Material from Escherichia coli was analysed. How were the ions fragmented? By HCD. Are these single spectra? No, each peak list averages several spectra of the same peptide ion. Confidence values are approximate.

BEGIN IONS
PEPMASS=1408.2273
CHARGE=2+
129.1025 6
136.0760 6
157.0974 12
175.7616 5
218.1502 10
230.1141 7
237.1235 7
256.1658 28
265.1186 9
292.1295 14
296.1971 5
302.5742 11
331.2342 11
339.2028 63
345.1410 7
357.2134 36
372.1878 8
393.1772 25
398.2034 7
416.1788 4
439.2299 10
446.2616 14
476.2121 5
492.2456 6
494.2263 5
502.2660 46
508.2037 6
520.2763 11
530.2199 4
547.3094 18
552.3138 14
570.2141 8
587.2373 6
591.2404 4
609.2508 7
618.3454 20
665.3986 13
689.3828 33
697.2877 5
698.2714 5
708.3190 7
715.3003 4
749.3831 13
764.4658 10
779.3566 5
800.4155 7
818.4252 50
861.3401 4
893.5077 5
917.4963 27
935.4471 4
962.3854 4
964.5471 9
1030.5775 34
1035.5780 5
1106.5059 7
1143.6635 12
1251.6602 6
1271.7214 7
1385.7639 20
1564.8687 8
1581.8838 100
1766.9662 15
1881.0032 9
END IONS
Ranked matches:
1) (carb)-LVTYQTDANGQPVNQILVEAATDIAK	very high, 99%
Mods: carbamylation on the N-terminus; Elemental formula: C122H199N33O43; Theoretical neutral mass: 2814.4400 Da; Protein match: Succinate--CoA ligase [ADP-forming] subunit beta (sucC, P0A836); Location: 81-106; Species: Escherichia coli
Interpreted peaks: 129.1025 = a1; 136.0760 = immonium Y; 157.0974 = b1; 218.1502 = y2; 230.1141 = internal-QT; 237.1235 = internal-TY-CO; 256.1658 = b2; 265.1186 = internal-TY; 292.1295 = internal-YQ; 331.2342 = y3; 339.2028 = b3-H2O; 345.1410 = internal-QTD; 357.2134 = b3; 393.1772 = internal-TYQ; 416.1788 = internal-QTDA; 439.2299 = internal-QPVN; 446.2616 = y4; 492.2456 = internal-VTYQ; 494.2263 = internal-TYQT; 502.2660 = b4-H2O; 508.2037 = internal-YQTD; 520.2763 = b4; 547.3094 = y5; 552.3138 = internal-PVNQI; 618.3454 = y6; 665.3986 = internal-PVNQIL; 689.3828 = y7; 749.3831 = b6; 800.4155 = y8-H2O; 818.4252 = y8; 917.4963 = y9; 935.4471 = b8; 1030.5775 = y10; 1106.5059 = b10; 1143.6635 = y11; 1271.7214 = y12; 1385.7639 = y13; 1564.8687 = y15-NH3; 1581.8838 = y15; 1766.9662 = y17; 1881.0032 = y18